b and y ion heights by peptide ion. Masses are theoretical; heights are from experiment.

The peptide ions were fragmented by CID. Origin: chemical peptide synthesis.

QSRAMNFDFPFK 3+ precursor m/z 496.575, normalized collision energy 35
147.113 / 4% = y1+, 186.603 / 1% = b3++, 196.121 / 1% = y3++, 216.098 / 1% = b2+, 222.122 / 1% = b4++, 269.655 / 9% = y4++, 294.181 / 8% = y2+, 327.168 / 6% = y5++, 344.663 / 8% = b6++, 372.199 / 2% = b3+,
391.234 / 42% = y3+, 400.703 / 19% = y6++, 418.198 / 9% = b7++, 443.236 / 4% = b4+, 457.724 / 10% = y7++, 475.711 / 22% = b8++, 523.244 / 3% = y8++, 538.302 / 100% = y4+, 549.245 / 9% = b9++, 574.277 / 9% = b5+,
597.772 / 3% = b10++, 636.813 / 8% = y10++, 653.329 / 79% = y5+, 671.306 / 59% = b11++, 680.329 / 13% = y11++, 688.320 / 11% = b6+, 800.398 / 26% = y6+, 835.388 / 1% = b7+, 914.441 / 6% = y7+, 950.415 / 1% = b8+,
1045.481 / 1% = y8+, 1097.483 / 1% = b9+, 1116.518 / 1% = y9+, 1194.536 / 1% = b10+

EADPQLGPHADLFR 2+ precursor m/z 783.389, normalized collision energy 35
316.114 / 1% = b3+, 322.187 / 1% = y2+, 413.167 / 1% = b4+, 428.227 / 1% = y7++, 435.271 / 5% = y3+, 473.225 / 1% = b9++, 513.280 / 2% = y9++, 541.225 / 2% = b5+, 550.298 / 3% = y4+, 566.257 / 1% = b11++,
577.309 / 1% = y10++, 621.336 / 3% = y5+, 625.836 / 100% = y11++, 654.309 / 6% = b6+, 683.349 / 7% = y12++, 696.333 / 1% = b13++, 711.331 / 6% = b7+, 718.868 / 2% = y13++, 758.394 / 2% = y6+, 808.384 / 1% = b8+,
855.447 / 11% = y7+, 912.469 / 21% = y8+, 945.442 / 2% = b9+, 1016.480 / 2% = b10+, 1025.553 / 8% = y9+, 1131.506 / 2% = b11+, 1153.611 / 1% = y10+, 1244.591 / 1% = b12+, 1250.664 / 2% = y11+, 1365.691 / 1% = y12+,
1391.659 / 2% = b13+, 1436.728 / 1% = y13+

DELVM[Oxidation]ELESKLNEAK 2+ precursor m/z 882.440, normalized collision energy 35
245.077 / 1% = b2+, 347.193 / 5% = y3+, 358.161 / 44% = b3+, 395.227 / 2% = y7++, 457.229 / 19% = b4+, 461.235 / 25% = y4+, 516.290 / 4% = y9++, 574.320 / 42% = y5+, 595.784 / 5% = b10++, 604.265 / 12% = b5+,
652.326 / 4% = b11++, 654.329 / 42% = y11++, 702.414 / 24% = y6+, 703.863 / 43% = y12++, 709.348 / 5% = b12++, 733.307 / 20% = b6+, 760.405 / 79% = y13++, 773.869 / 15% = b13++, 789.446 / 100% = y7+, 809.387 / 13% = b14++,
824.927 / 73% = y14++, 846.391 / 26% = b7+, 918.489 / 75% = y8+, 975.434 / 23% = b8+, 1031.573 / 60% = y9+, 1062.466 / 13% = b9+, 1160.616 / 63% = y10+, 1190.561 / 8% = b10+, 1303.645 / 26% = b11+, 1307.651 / 77% = y11+,
1406.720 / 13% = y12+, 1417.688 / 8% = b12+, 1519.804 / 3% = y13+, 1546.730 / 39% = b13+, 1617.768 / 14% = b14+

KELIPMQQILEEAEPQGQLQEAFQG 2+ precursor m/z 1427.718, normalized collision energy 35
422.203 / 1% = y4+, 484.313 / 9% = b4+, 551.246 / 1% = y5+, 581.366 / 1% = b5+, 679.305 / 3% = y6+, 712.406 / 3% = b6+, 762.411 / 1% = b13++, 792.389 / 3% = y7+, 840.465 / 5% = b7+, 875.458 / 1% = b15++,
920.447 / 1% = y8+, 939.487 / 1% = b16++, 968.523 / 4% = b8+, 977.469 / 4% = y9+, 1032.027 / 1% = b18++, 1081.607 / 11% = b9+, 1088.570 / 2% = b19++, 1105.527 / 2% = y10+, 1152.599 / 4% = b20++, 1194.692 / 12% = b10+,
1202.580 / 100% = y11+, 1217.120 / 1% = b21++, 1252.639 / 4% = b22++, 1323.734 / 14% = b11+, 1331.623 / 12% = y12+, 1402.660 / 6% = y13+, 1452.777 / 9% = b12+, 1523.814 / 18% = b13+, 1531.702 / 4% = y14+, 1652.856 / 65% = b14+,
1660.745 / 4% = y15+, 1749.909 / 1% = b15+, 1773.829 / 3% = y16+, 1877.968 / 3% = b16+, 1886.913 / 1% = y17+, 1934.989 / 2% = b17+

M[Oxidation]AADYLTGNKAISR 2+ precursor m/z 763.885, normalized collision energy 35
219.080 / 1% = b2+, 262.151 / 8% = y2+, 290.117 / 6% = b3+, 373.219 / 3% = y7++, 375.235 / 6% = y3+, 405.144 / 18% = b4+, 423.743 / 2% = y8++, 446.272 / 17% = y4+, 480.285 / 1% = y9++, 541.253 / 11% = b10++,
561.817 / 24% = y10++, 568.207 / 10% = b5+, 574.367 / 7% = y5+, 619.330 / 8% = y11++, 633.313 / 8% = b12++, 654.849 / 23% = y12++, 676.829 / 11% = b13++, 681.291 / 11% = b6+, 688.410 / 13% = y6+, 690.367 / 18% = y13++,
745.432 / 100% = y7+, 782.339 / 3% = b7+, 839.360 / 2% = b8+, 846.479 / 48% = y8+, 953.403 / 1% = b9+, 959.563 / 27% = y9+, 1081.498 / 2% = b10+, 1122.627 / 32% = y10+, 1152.535 / 3% = b11+, 1237.654 / 15% = y11+,
1265.620 / 6% = b12+, 1308.691 / 6% = y12+, 1352.651 / 2% = b13+, 1379.728 / 2% = y13+

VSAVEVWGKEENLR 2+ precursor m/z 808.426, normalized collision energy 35
258.145 / 5% = b3+, 288.203 / 2% = y2+, 357.213 / 3% = b4+, 402.246 / 10% = y3+, 423.227 / 2% = y7++, 486.256 / 14% = b5+, 516.267 / 4% = y8++, 531.289 / 15% = y4+, 543.285 / 2% = b10++, 565.801 / 7% = y9++,
585.324 / 9% = b6+, 630.323 / 19% = y10++, 660.331 / 25% = y5+, 679.857 / 25% = y11++, 715.375 / 32% = y12++, 721.370 / 2% = b13++, 758.891 / 12% = y13++, 771.404 / 14% = b7+, 788.426 / 16% = y6+, 828.425 / 7% = b8+,
845.448 / 72% = y7+, 956.520 / 3% = b9+, 1031.527 / 100% = y8+, 1085.563 / 10% = b10+, 1130.595 / 41% = y9+, 1214.605 / 6% = b11+, 1259.638 / 29% = y10+, 1328.648 / 2% = b12+, 1358.706 / 1% = y11+, 1429.743 / 1% = y12+,
1441.732 / 5% = b13+, 1516.775 / 1% = y13+

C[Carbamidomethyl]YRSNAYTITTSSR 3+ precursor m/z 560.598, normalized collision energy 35
175.095 / 2% = y3++, 175.119 / 2% = y1+, 262.151 / 4% = y2+, 276.143 / 2% = y5++, 284.121 / 1% = b4++, 324.101 / 2% = b2+, 332.685 / 2% = y6++, 341.142 / 1% = b5++, 349.183 / 10% = y3+, 376.661 / 4% = b6++,
383.209 / 4% = y7++, 450.231 / 26% = y4+, 458.193 / 12% = b7++, 464.740 / 2% = y8++, 480.202 / 2% = b3+, 500.259 / 19% = y9++, 508.716 / 14% = b8++, 551.278 / 100% = y5+, 557.280 / 1% = y10++, 565.258 / 2% = b9++,
567.234 / 1% = b4+, 615.782 / 21% = b10++, 664.362 / 15% = y6+, 666.306 / 4% = b11++, 681.277 / 2% = b5+, 709.822 / 4% = b12++, 752.314 / 8% = b6+, 753.338 / 3% = b13++, 760.379 / 1% = y13++, 765.410 / 15% = y7+,
915.378 / 6% = b7+, 928.473 / 1% = y8+, 999.511 / 2% = y9+, 1016.425 / 5% = b8+, 1113.553 / 1% = y10+, 1129.510 / 1% = b9+, 1200.585 / 1% = y11+

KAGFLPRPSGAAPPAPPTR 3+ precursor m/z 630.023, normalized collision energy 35
175.119 / 1% = y1+, 200.139 / 1% = b2+, 235.640 / 1% = y4++, 257.161 / 1% = b3+, 259.160 / 1% = b5++, 271.158 / 1% = y5++, 276.167 / 1% = y2+, 319.685 / 3% = y6++, 368.211 / 24% = y7++, 373.219 / 1% = y3+,
385.737 / 2% = b7++, 404.229 / 1% = b4+, 434.264 / 1% = b8++, 439.248 / 1% = y9++, 467.759 / 1% = y10++, 470.272 / 6% = y4+, 477.780 / 1% = b9++, 506.290 / 1% = b10++, 511.275 / 1% = y11++, 517.313 / 4% = b5+,
541.309 / 4% = y5+, 541.809 / 4% = b11++, 559.801 / 2% = y12++, 577.327 / 14% = b12++, 614.366 / 3% = b6+, 625.854 / 1% = b13++, 638.362 / 13% = y6+, 674.380 / 2% = b14++, 686.378 / 31% = y14++, 709.899 / 4% = b15++,
735.415 / 13% = y7+, 742.920 / 14% = y15++, 758.425 / 2% = b16++, 770.467 / 1% = b7+, 806.452 / 27% = y8+, 806.952 / 27% = b17++, 816.454 / 8% = y16++, 844.965 / 66% = y17++, 857.475 / 2% = b18++, 867.520 / 1% = b8+,
877.489 / 1% = y9+, 880.484 / 100% = y18++, 934.510 / 1% = y10+, 954.552 / 1% = b9+, 1011.573 / 1% = b10+, 1021.543 / 1% = y11+, 1082.611 / 1% = b11+, 1118.595 / 1% = y12+, 1153.648 / 8% = b12+, 1250.700 / 1% = b13+,
1274.696 / 1% = y13+, 1418.790 / 1% = b15+, 1515.843 / 1% = b16+

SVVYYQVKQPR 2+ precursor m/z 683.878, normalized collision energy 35
272.172 / 40% = y2+, 286.176 / 13% = b3+, 378.230 / 1% = y6++, 400.230 / 59% = y3+, 449.239 / 11% = b4+, 459.761 / 15% = y7++, 484.266 / 1% = b8++, 528.325 / 52% = y4+, 541.293 / 53% = y8++, 548.295 / 1% = b9++,
590.827 / 100% = y9++, 612.303 / 6% = b5+, 627.394 / 33% = y5+, 640.362 / 4% = y10++, 740.361 / 8% = b6+, 755.452 / 50% = y6+, 839.430 / 22% = b7+, 918.516 / 67% = y7+, 967.525 / 8% = b8+, 1081.579 / 44% = y8+,
1095.583 / 40% = b9+, 1180.647 / 14% = y9+, 1192.636 / 2% = b10+

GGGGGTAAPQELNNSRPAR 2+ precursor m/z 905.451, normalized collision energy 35
286.115 / 2% = b5+, 343.209 / 45% = y3+, 387.162 / 2% = b6+, 458.199 / 4% = b7+, 499.310 / 4% = y4+, 529.237 / 9% = b8+, 586.342 / 9% = y5+, 592.810 / 2% = y10++, 626.289 / 1% = b9+, 641.337 / 83% = y11++,
676.855 / 45% = y12++, 700.385 / 8% = y6+, 712.374 / 34% = y13++, 734.350 / 1% = b16++, 754.348 / 23% = b10+, 762.898 / 16% = y14++, 782.877 / 6% = b17++, 791.408 / 15% = y15++, 814.428 / 8% = y7+, 818.395 / 2% = b18++,
819.919 / 17% = y16++, 848.430 / 52% = y17++, 876.940 / 8% = y18++, 883.390 / 100% = b11+, 927.512 / 51% = y8+, 996.474 / 13% = b12+, 1056.554 / 8% = y9+, 1110.517 / 6% = b13+, 1184.613 / 3% = y10+, 1224.560 / 3% = b14+,
1281.666 / 37% = y11+, 1311.592 / 3% = b15+, 1352.703 / 6% = y12+, 1423.740 / 3% = y13+, 1467.693 / 54% = b16+, 1564.746 / 2% = b17+, 1581.809 / 1% = y15+, 1635.783 / 19% = b18+

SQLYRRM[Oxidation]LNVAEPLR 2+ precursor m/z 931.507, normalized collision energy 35
329.182 / 3% = b3+, 385.256 / 100% = y3+, 456.269 / 1% = y8++, 492.245 / 3% = b4+, 514.298 / 5% = y4+, 529.787 / 3% = y9++, 585.336 / 15% = y5+, 607.837 / 7% = y10++, 639.343 / 7% = b10++, 648.346 / 38% = b5+,
674.861 / 4% = b11++, 684.404 / 26% = y6+, 685.888 / 14% = y11++, 739.383 / 64% = b12++, 767.420 / 53% = y12++, 798.447 / 24% = y7+, 804.448 / 25% = b6+, 844.451 / 91% = b14++, 911.531 / 27% = y8+, 951.483 / 5% = b7+,
1058.566 / 16% = y9+, 1064.567 / 3% = b8+, 1178.610 / 15% = b9+, 1214.667 / 30% = y10+, 1277.678 / 4% = b10+, 1348.715 / 11% = b11+, 1477.758 / 66% = b12+, 1687.895 / 11% = b14+

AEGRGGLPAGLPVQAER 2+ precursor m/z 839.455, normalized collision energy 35
258.108 / 1% = b3+, 304.162 / 1% = y2+, 375.199 / 1% = y3+, 405.217 / 1% = b9++, 414.210 / 3% = b4+, 435.246 / 1% = y8++, 471.231 / 1% = b5+, 490.270 / 1% = b11++, 503.257 / 1% = y4+, 519.291 / 1% = y10++,
528.253 / 1% = b6+, 575.833 / 1% = y11++, 588.330 / 1% = b13++, 602.326 / 1% = y5+, 604.343 / 1% = y12++, 632.854 / 1% = y13++, 641.337 / 4% = b7+, 687.878 / 1% = b15++, 699.378 / 10% = y6+, 710.905 / 1% = y14++,
738.389 / 1% = b8+, 739.415 / 100% = y15++, 752.399 / 1% = b16++, 803.937 / 1% = y16++, 809.426 / 3% = b9+, 812.462 / 3% = y7+, 866.448 / 2% = b10+, 869.484 / 4% = y8+, 940.521 / 2% = y9+, 979.532 / 12% = b11+,
1037.574 / 27% = y10+, 1076.585 / 1% = b12+, 1150.658 / 2% = y11+, 1175.653 / 3% = b13+, 1207.679 / 2% = y12+, 1264.701 / 10% = y13+, 1303.712 / 4% = b14+, 1374.749 / 1% = b15+, 1420.802 / 1% = y14+, 1477.823 / 1% = y15+,
1503.791 / 9% = b16+

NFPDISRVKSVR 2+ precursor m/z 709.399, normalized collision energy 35
262.119 / 4% = b2+, 274.187 / 5% = y2+, 359.171 / 3% = b3+, 361.219 / 8% = y3+, 416.262 / 9% = y7++, 465.246 / 9% = b8++, 472.804 / 100% = y8++, 474.198 / 7% = b4+, 489.314 / 8% = y4+, 529.293 / 3% = b9++,
530.317 / 9% = y9++, 578.844 / 50% = y10++, 587.282 / 16% = b5+, 588.383 / 26% = y5+, 622.343 / 8% = b11++, 652.378 / 28% = y11++, 674.314 / 13% = b6+, 744.484 / 6% = y6+, 830.416 / 8% = b7+, 831.516 / 6% = y7+,
929.484 / 7% = b8+, 944.600 / 4% = y8+, 1057.579 / 5% = b9+, 1059.627 / 4% = y9+, 1144.611 / 4% = b10+, 1156.680 / 11% = y10+, 1243.679 / 21% = b11+, 1303.748 / 1% = y11+